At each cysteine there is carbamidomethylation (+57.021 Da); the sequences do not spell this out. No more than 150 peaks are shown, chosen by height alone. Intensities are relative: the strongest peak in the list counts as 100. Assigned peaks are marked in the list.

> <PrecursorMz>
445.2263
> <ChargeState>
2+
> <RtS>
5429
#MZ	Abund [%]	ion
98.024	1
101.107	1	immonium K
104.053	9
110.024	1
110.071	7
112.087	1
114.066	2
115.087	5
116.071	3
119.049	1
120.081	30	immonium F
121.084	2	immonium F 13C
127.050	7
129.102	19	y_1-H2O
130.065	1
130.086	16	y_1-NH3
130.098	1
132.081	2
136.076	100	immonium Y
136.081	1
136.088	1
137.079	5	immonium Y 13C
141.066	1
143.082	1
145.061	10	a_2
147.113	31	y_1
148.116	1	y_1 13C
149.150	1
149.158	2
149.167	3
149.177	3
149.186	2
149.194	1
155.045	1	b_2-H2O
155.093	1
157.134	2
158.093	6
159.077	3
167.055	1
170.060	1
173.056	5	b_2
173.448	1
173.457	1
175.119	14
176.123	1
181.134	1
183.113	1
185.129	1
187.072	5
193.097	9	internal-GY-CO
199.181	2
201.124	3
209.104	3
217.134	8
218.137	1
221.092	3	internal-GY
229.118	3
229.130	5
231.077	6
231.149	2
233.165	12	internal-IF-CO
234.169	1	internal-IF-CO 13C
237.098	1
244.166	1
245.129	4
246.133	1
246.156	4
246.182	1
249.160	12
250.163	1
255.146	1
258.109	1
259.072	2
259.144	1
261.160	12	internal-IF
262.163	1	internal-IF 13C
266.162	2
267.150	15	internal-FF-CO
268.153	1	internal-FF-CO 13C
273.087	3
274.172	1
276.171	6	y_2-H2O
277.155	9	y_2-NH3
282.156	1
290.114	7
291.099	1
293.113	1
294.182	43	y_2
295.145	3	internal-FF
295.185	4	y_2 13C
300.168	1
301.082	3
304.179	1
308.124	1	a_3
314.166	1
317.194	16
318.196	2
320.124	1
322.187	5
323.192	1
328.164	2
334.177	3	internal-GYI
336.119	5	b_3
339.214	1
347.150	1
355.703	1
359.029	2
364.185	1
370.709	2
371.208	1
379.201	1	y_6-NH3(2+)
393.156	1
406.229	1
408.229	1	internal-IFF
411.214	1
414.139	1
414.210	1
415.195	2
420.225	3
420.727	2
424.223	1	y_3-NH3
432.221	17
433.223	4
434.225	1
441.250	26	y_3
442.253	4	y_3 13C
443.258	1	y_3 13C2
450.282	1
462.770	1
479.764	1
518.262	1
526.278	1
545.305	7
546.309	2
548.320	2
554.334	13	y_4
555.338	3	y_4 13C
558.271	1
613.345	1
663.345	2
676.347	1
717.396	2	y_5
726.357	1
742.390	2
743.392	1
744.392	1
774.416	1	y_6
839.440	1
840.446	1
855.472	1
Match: DGYIFFK
Probability correct: 0.99
Mods: none
Molecular formula: C45H60N8O11
Calculated mass: 888.4382 Da
Error: -0.1 ppm
Bonds covered: 6 of 6
Taxon: Fusobacterium nucleatum
Probably co-isolated: IAHKYEIPFMLDAAR/4 at m/z 444.49, with y_1 175.12, b_2 185.13, y_2 246.16, y_3 317.19, b_3 322.19, y_4 432.22, b_4 450.28, y_5 545.31, b_5 613.35, y_6 676.35, b_6 742.39, b_7 855.47

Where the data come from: Derived from Fusobacterium nucleatum subsp. nucleatum ATCC 23726. The study maps transcript 5' and 3' ends in Fusobacterium nucleatum and characterises FoxJ, a sigma E-dependent small RNA. Proteomics compared cells overexpressing FoxJ from a plasmid with empty-plasmid controls, by analysis of an excised SDS gel band and by label-free total proteome analysis. Sample details: strain: ATCC 23726; material: cells; genome: NZ_CP028109.1. Cleavage enzyme: trypsin. Acquired on Orbitrap Fusion with HCD.